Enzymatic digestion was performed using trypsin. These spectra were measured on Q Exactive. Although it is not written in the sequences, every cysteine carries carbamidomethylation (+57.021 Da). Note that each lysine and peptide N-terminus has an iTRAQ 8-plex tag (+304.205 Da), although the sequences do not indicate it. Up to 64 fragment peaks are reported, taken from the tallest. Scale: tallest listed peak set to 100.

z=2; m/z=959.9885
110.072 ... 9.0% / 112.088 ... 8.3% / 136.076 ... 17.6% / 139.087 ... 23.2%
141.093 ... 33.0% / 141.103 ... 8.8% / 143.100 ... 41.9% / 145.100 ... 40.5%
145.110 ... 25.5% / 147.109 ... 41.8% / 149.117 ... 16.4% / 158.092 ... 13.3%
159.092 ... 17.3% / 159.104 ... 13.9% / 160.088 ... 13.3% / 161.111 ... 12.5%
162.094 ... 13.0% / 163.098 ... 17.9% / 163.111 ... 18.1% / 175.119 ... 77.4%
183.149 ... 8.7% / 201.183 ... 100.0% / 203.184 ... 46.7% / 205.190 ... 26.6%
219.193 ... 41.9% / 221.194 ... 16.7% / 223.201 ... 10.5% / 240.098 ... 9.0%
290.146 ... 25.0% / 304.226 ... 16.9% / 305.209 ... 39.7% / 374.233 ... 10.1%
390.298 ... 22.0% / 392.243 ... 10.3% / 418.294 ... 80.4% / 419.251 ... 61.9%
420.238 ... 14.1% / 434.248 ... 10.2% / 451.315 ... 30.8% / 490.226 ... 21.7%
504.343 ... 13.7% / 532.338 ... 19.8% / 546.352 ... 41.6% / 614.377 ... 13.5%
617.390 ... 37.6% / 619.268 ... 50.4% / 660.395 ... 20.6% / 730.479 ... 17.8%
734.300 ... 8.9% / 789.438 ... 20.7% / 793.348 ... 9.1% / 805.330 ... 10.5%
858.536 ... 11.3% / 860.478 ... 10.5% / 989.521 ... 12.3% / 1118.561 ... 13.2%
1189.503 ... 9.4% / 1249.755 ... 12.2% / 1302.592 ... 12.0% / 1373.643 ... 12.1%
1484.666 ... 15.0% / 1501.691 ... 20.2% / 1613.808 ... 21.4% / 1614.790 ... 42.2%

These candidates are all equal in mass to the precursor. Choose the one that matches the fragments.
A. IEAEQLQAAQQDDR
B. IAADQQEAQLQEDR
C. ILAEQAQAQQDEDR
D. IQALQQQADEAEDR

D, that is, IQALQQQADEAEDR.

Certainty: near certain
Peak labels: 175.12 [y1], 290.15 [y2], 490.23 [y4], 619.27 [y5], 734.30 [y6], 805.33 [y7], 1189.50 [y10], 1302.59 [y11], 1373.64 [y12], 1501.69 [y13], 418.29 [b1], 546.35 [b2], 617.39 [b3], 730.48 [b4], 858.54 [b5], 158.09 [y1-NH3], 1484.67 [y13-NH3], 390.30 [a1], 112.09 [imm R-NH3]
Further peaks fit a co-eluting peptide: NLQEAEEWYK (2+), giving 451.32 [y1], 532.34 [b2], 614.38 [y2], 660.40 [b3], 789.44 [b4], 860.48 [b5], 989.52 [b6], 1118.56 [b7]